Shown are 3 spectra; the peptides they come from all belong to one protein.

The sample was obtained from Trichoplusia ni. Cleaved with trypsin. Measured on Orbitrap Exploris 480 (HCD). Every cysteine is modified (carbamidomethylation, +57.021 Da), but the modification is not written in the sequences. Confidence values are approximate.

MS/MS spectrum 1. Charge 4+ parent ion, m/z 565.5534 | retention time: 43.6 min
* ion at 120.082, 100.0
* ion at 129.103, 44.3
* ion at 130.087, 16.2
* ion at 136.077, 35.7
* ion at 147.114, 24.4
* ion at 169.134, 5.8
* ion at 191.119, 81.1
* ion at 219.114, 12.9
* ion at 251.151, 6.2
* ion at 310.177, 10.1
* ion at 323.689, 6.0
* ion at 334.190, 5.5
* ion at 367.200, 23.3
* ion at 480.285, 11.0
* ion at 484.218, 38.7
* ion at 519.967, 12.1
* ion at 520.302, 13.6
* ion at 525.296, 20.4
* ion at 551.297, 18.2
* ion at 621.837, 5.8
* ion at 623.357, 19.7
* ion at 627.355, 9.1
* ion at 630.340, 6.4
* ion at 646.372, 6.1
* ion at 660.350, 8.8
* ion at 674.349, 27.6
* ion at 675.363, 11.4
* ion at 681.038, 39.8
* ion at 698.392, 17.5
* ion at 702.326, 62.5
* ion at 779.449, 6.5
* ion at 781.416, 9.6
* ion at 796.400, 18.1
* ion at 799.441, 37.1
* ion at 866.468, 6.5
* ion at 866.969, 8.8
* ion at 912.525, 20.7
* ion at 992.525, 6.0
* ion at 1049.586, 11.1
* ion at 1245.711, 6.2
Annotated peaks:
- 120.082: imm. F
- 129.103: y1-H2O
- 130.087: y1-NH3
- 136.077: imm. Y
- 147.114: y1
- 191.119: a2
- 219.114: b2
- 251.151: int HL
- 310.177: y2
- 334.190: int PVH
- 367.200: y3
- 480.285: y4
- 484.218: int PRDD
- 519.967: y14+++
- 520.302: y14+++ isotope
- 525.296: y9++
- 623.357: y11++
- 627.355: y5
- 646.372: int PSKPVH
- 674.349: b12++
- 681.038: y18+++
- 698.392: y6
- 702.326: b6
- 779.449: y14++
- 781.416: b14++
- 799.441: y7
- 912.525: y8
- 1049.586: y9
- 1245.711: y11
Peptide call: AFPRDDPSKPVHLTAFIGYK 99%

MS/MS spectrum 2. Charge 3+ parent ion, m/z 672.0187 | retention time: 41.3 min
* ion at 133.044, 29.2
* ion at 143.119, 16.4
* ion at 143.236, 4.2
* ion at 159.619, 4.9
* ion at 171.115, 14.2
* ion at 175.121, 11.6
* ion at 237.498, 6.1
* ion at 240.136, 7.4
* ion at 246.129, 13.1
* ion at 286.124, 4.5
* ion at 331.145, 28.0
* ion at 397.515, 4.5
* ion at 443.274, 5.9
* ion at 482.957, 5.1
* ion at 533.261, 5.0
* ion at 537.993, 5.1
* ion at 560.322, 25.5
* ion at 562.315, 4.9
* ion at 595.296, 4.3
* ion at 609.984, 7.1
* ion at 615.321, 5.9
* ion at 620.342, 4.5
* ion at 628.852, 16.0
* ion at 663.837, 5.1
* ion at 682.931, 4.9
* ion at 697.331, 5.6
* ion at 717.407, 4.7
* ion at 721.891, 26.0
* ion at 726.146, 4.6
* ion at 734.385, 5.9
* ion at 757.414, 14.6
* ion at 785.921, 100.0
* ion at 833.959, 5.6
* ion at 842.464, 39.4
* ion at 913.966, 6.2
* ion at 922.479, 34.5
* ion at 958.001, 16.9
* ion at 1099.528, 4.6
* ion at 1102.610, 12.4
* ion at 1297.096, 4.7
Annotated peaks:
- 133.044: imm. C(cam)
- 143.119: a2
- 171.115: b2
- 175.121: y1
- 331.145: b3
- 560.322: y10++
- 615.321: y16+++
- 620.342: y11-NH3++
- 628.852: y11++
- 721.891: y12++
- 757.414: y13++
- 785.921: y14++
- 833.959: y15-NH3++
- 842.464: y15++
- 913.966: y16-NH3++
- 922.479: y16++
- 958.001: y17++
- 1102.610: y10-NH3
Peptide call: VACIGAWHPSRVSFTVAR 99%

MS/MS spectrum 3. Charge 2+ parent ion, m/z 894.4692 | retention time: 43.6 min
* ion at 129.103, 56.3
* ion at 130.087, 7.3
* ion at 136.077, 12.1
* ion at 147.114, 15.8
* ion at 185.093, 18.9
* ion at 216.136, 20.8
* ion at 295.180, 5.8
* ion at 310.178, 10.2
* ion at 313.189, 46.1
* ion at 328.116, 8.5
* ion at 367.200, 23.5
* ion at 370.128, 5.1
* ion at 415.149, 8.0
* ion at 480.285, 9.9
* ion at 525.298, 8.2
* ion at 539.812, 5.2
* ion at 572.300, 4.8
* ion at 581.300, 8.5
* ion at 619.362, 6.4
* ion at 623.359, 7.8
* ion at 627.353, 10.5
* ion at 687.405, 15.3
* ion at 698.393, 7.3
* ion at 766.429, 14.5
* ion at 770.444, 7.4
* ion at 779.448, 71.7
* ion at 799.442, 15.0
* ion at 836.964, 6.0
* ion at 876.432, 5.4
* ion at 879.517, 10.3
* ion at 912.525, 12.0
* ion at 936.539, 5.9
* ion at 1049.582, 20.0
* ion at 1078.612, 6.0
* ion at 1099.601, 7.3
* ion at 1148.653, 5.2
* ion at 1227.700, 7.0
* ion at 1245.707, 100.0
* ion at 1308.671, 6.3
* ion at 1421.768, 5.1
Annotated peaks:
- 129.103: y1-H2O
- 130.087: y1-NH3
- 136.077: imm. Y
- 147.114: y1
- 185.093: int PS
- 216.136: int SK
- 295.180: int PSK-H2O
- 310.178: y2
- 313.189: int PSK
- 328.116: b3
- 367.200: y3
- 415.149: b4
- 480.285: y4
- 525.298: y9++
- 572.300: b11-H2O++
- 581.300: b11++
- 619.362: int PVHLTA
- 623.359: y11++
- 627.353: y5
- 687.405: y12++
- 698.393: y6
- 770.444: y14-H2O++
- 779.448: y14++
- 799.442: y7
- 836.964: y15++
- 876.432: b8
- 912.525: y8
- 1049.582: y9
- 1148.653: y10
- 1227.700: y11-H2O
- 1245.707: y11
- 1308.671: b12
Peptide call: DDPSKPVHLTAFIGYK 90%; or DDPSKPVHLTAFLGYK 10%
The sequence fits with Ile and with Leu.

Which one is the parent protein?
60S ribosomal protein L3 (LOC113506956, A0A7E5WYP5).

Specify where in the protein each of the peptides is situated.
AFPRDDPSKPVHLTAFIGYK (31-50), DDPSKPVHLTAFIGYK (35-50), VACIGAWHPSRVSFTVAR (251-268).

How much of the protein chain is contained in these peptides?
Of 414 residues, they cover 38 (9%).